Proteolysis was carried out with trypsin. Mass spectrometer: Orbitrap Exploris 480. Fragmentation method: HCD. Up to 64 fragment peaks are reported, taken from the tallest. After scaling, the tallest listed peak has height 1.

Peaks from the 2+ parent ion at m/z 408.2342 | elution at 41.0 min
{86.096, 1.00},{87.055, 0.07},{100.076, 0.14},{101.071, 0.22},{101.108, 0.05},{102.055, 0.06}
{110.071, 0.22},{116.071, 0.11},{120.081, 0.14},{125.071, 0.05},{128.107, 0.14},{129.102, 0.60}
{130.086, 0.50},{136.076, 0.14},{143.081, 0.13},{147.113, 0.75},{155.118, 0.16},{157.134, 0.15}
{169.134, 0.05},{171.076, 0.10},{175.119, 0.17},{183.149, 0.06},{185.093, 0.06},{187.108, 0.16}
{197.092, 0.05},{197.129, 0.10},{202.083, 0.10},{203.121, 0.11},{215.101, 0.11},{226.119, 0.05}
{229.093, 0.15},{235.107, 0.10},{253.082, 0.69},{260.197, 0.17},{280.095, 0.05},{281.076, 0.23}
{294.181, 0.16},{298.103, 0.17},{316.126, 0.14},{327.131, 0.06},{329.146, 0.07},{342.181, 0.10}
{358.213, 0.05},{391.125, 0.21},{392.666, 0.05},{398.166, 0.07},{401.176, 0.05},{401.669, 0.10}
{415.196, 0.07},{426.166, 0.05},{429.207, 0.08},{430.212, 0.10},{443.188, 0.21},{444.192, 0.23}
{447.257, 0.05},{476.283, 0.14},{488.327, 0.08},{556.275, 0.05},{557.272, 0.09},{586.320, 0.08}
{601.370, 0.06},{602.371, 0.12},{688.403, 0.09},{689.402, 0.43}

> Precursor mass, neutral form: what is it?
In daltons, 814.454, from (m/z − 1.00728) × 2.

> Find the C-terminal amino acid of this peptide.
Residue: lysine (K).

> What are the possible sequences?
VNDNILK
Confidence: 90%
Other candidates: none found

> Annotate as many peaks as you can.
* 86.10 = L/I immonium
* 87.06 = N immonium
* 101.11 = K immonium
* 129.10 = y1-H2O
* 130.09 = y1-NH3
* 147.11 = y1
* 197.09 = b2-NH3
* 260.20 = y2
* 329.15 = b3
* 415.20 = a4
* 426.17 = b4-NH3
* 443.19 = b4
* 556.28 = b5

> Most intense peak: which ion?
m/z 86.096 is labelled L/I immonium, which refers to the immonium ion of leucine or isoleucine.